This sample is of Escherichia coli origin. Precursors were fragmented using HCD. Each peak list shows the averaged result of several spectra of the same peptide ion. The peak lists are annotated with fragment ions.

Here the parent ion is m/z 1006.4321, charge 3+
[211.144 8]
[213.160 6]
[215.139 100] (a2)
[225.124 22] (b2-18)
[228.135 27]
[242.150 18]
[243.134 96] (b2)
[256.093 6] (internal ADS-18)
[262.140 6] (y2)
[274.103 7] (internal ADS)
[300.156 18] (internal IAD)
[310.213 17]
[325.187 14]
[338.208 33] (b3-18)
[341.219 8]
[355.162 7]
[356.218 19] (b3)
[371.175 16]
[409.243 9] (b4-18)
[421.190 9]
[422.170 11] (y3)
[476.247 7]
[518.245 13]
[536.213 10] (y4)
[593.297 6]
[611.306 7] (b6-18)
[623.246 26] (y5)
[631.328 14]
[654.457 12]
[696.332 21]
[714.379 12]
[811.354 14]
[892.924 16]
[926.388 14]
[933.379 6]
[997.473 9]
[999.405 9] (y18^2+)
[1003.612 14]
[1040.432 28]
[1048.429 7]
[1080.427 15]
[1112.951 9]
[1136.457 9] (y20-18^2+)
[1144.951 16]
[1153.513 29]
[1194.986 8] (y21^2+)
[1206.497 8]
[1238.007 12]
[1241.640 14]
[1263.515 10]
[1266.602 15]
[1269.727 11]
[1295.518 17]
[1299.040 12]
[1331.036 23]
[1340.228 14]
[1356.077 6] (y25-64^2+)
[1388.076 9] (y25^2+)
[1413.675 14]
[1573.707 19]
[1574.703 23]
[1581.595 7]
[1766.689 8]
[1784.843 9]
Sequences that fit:
#1 ELIADSVEYMVNAHCADAM(+15.99)VCISNC(+57.02)DK (prob. 0.60)
#2 ELIADSVEYM(+15.99)VNAHCADAMVCISNC(+57.02)DK (prob. 0.30)
These differ only in where the modification sits.
Protein's organism: Escherichia coli